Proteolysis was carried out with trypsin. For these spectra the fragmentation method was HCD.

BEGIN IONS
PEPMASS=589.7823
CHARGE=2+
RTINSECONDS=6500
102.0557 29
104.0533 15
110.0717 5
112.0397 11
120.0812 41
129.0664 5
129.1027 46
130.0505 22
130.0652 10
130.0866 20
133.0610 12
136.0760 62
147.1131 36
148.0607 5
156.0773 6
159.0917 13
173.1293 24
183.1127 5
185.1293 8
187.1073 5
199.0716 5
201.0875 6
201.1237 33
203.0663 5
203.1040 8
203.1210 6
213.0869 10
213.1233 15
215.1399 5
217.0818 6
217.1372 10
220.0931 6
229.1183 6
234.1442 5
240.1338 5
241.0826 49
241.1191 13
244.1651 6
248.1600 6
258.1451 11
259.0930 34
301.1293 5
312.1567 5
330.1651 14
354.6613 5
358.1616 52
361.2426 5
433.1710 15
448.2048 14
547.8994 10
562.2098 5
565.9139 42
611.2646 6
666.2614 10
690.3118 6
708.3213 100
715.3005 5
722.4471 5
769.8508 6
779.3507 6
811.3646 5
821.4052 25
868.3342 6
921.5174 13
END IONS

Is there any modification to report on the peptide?
Yes. Modification(s): acetylation on the N-terminus.

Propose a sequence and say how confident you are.
1. [+42.0106]-SEVLPYGDEK	0.99

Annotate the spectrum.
{"708.32": "y6", "136.08": "Y immonium", "358.16": "b3", "241.08": "b2-H2O", "129.10": "y1-H2O", "147.11": "y1", "259.09": "b2", "201.12": "internal EV-CO", "102.06": "a1", "821.41": "y7", "130.05": "b1", "130.09": "y1-NH3", "433.17": "internal PYGD", "448.20": "y4", "330.17": "a3", "258.15": "y2-H2O", "229.12": "internal EV", "611.26": "y5", "690.31": "y6-H2O", "354.66": "y6^2+"}

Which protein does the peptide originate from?
Calcium/calmodulin-dependent protein kinase II inhibitor 1 (CAMK2N1, Q7Z7J9), residues 2 to 11.

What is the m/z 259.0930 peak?
It is b2 at m/z 259.0930: the first 2 residues (SE), charge 1+.